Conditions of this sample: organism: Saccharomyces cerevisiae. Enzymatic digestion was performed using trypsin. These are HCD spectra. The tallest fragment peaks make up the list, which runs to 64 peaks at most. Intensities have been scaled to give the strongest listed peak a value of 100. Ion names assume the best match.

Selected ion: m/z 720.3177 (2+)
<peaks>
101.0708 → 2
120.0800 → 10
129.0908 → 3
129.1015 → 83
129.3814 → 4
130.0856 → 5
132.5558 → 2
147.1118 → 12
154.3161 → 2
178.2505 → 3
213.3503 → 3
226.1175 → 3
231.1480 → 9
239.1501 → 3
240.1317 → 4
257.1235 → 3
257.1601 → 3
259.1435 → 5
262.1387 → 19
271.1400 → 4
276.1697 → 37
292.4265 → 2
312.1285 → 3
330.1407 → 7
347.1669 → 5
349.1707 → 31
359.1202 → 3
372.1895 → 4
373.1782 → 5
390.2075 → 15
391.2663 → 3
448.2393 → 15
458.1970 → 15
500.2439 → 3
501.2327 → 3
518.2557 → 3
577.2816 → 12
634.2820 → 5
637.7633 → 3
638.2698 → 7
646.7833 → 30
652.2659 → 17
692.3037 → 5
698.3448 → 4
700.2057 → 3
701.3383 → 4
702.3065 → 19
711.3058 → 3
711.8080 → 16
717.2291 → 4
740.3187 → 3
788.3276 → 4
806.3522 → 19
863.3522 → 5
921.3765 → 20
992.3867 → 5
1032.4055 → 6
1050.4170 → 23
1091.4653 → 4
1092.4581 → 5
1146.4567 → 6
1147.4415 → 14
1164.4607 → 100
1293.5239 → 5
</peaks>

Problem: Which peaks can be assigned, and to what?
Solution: 147.1118 -> y1 +K; 262.1387 -> y2 +D; 349.1707 -> y3 +S; 448.2393 -> y4 +V; 577.2816 -> y5 +E; 692.3037 -> y6 +D; 806.3522 -> y7 +N; 921.3765 -> y8 +D; 1050.4170 -> y9 +E; 1164.4607 -> y10 +N; 646.7833 -> y11^2 +K; 276.1697 -> b2 +FK; 390.2075 -> b3 +N; 634.2820 -> b5 +ED; 863.3522 -> b7 +ND; 992.3867 -> b8 +E; 1091.4653 -> b9 +V; 1293.5239 -> b11 +SD; 129.1015 -> y1-H2O; 130.0856 -> y1-NH3; 1032.4055 -> y9-H2O; 1146.4567 -> y10-H2O; 1147.4415 -> y10-NH3; 259.1435 -> b2-NH3; 711.3058 -> precursor-H2O^2; 711.8080 -> precursor-NH3^2; 359.1202 -> int(NED); 372.1895 -> int(KNE); 120.0800 -> imm. F

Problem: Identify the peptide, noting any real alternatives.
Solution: FKNEDNDEVSDK
Confidence: near certain